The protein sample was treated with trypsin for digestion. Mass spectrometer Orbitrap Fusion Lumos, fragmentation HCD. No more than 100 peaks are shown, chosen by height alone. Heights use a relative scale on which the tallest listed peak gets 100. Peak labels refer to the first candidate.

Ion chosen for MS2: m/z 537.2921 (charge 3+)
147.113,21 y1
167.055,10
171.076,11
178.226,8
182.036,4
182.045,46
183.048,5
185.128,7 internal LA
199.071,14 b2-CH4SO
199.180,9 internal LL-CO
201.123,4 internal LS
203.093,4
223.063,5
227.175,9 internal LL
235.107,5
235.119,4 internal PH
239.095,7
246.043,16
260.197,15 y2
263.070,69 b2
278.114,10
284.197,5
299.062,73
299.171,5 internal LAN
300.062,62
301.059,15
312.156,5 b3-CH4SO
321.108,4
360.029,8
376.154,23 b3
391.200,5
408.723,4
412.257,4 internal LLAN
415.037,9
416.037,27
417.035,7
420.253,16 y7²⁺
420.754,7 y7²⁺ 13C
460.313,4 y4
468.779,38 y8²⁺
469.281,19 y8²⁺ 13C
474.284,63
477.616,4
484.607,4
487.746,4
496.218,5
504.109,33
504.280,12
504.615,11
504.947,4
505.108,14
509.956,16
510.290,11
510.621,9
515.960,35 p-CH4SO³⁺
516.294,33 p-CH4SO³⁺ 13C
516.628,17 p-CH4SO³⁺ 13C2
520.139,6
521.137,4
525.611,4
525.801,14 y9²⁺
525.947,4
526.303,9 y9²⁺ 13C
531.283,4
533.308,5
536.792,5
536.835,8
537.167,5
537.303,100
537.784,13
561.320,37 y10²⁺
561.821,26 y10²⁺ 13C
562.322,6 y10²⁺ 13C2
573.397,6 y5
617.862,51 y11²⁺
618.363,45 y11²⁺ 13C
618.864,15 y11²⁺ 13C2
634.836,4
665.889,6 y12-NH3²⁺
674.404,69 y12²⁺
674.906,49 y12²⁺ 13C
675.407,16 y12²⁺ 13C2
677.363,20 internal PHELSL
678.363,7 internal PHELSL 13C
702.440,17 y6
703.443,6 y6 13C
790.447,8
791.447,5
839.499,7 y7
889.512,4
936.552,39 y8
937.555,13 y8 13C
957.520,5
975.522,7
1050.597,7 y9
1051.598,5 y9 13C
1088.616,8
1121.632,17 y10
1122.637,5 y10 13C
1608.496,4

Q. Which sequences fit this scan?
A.
1. DM[Oxidation]LLANPHELSLLK - 99%

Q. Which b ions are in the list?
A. b2 and b3.

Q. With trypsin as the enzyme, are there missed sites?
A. Count: 0.